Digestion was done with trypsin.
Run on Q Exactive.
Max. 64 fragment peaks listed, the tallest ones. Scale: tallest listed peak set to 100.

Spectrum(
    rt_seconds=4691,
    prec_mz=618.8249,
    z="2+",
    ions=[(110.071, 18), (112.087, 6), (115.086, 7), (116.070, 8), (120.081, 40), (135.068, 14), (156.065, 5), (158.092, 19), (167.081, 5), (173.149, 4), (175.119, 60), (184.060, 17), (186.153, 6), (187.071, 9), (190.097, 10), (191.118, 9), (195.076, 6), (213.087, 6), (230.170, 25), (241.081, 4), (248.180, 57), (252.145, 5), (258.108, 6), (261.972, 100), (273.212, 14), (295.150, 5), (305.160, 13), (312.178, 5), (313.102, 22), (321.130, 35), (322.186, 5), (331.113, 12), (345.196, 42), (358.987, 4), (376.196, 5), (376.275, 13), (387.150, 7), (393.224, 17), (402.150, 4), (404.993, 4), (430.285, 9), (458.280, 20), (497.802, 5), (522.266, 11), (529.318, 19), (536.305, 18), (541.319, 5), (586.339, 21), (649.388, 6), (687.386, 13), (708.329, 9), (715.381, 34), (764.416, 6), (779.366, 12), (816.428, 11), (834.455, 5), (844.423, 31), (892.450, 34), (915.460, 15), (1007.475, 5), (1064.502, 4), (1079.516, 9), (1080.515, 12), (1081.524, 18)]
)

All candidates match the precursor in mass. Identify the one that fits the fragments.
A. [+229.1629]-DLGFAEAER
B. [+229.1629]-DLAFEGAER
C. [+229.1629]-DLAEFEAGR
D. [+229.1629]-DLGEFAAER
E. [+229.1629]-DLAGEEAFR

E fits best.

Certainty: confident, 99%
Explained peaks:
ion	m/z
y1	175.119
b1	345.196
imm F	120.081
y8	892.450
b5	715.381
b6	844.423
tag ion	230.170
b4	586.339
b2	458.280
b3	529.318
y1-17	158.092
y3	393.224
b7	915.460
y2-17	305.160
a5	687.386
y7	779.366
a6	816.428
y4	522.266
y6	708.329
a2	430.285
int GE	187.071
int AGEE	387.150
int AGE	258.108
imm R-17	112.087
y3-17	376.196
y2	322.186